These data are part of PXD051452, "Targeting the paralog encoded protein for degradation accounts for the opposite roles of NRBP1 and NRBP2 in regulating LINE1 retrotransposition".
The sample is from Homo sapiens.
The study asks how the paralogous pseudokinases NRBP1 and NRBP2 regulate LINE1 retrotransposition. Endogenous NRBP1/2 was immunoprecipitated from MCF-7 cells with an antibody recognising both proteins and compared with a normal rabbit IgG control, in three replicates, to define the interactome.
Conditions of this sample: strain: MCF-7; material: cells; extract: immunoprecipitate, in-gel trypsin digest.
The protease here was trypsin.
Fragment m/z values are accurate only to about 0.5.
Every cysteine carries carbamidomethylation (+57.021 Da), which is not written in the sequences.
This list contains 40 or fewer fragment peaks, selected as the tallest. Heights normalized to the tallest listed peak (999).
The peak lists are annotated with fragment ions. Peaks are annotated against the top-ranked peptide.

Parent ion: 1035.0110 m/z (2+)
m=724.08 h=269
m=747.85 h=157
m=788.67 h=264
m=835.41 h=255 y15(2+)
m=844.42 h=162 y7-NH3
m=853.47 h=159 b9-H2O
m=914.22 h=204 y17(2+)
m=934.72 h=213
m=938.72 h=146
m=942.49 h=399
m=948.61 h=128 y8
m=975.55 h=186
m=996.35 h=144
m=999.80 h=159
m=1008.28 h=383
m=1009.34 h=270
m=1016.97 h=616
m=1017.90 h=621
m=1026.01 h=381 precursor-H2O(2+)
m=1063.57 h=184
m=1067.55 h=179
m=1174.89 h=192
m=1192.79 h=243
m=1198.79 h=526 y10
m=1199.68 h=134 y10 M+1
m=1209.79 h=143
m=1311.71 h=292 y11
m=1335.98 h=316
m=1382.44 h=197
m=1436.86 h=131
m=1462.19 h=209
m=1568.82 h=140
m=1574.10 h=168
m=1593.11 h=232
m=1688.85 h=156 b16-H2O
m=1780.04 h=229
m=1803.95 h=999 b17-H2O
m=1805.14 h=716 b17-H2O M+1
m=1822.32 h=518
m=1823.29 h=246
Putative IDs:
- (+42.01)-LSSATANALYSSNLRDDTK (prob. 0.75)
Precursor neutral mass: 2068.007 Da